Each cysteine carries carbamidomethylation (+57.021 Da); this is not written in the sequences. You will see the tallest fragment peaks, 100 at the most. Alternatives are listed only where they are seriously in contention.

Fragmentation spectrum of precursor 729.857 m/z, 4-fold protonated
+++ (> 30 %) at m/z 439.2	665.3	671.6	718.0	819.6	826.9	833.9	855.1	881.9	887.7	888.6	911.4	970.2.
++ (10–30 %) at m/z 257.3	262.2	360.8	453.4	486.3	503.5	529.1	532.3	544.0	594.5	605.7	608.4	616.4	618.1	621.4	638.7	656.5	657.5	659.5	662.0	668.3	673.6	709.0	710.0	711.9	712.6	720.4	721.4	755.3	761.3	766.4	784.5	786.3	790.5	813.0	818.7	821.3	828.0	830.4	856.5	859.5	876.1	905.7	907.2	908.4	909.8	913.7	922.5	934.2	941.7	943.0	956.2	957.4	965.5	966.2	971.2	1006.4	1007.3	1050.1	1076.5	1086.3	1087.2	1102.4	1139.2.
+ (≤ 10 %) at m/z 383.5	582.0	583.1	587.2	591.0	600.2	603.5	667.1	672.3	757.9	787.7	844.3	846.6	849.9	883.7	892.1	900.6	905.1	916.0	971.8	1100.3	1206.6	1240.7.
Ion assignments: 439.2 -> y3, 965.5 -> y17^2, 257.3 -> b3, 720.4 -> y6, 856.5 -> b10-H2O, 621.4 -> b7, 1050.1 -> b22-H3PO4^2, 908.4 -> b19^2, 813.0 -> y14^2, 1102.4 -> y9, 532.3 -> b6-H2O, 453.4 -> b5, 1100.3 -> y20^2
Candidate sequences:
#1 NAAPVPAPGVLSAM[Oxidation]PQLIATNS[Phospho]PLAS[Phospho]PR (50%)
#2 NAAPVPAPGVLSAM[Oxidation]PQLIAT[Phospho]NSPLAS[Phospho]PR (30%)
#3 NAAPVPAPGVLS[Phospho]AM[Oxidation]PQLIATNSPLAS[Phospho]PR (10%)

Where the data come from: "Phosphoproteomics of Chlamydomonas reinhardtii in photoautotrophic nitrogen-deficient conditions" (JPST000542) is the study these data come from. Sample details: organism: Chlamydomonas reinhardtii; material: cells; genotype: tar1-1 mutant; medium: photoautotrophic, nitrogen-deficient, air with 5% CO2. The proteins were cleaved with trypsin. These spectra were measured on LTQ Orbitrap. Fragment masses are of low resolution, good to about 0.5 m/z.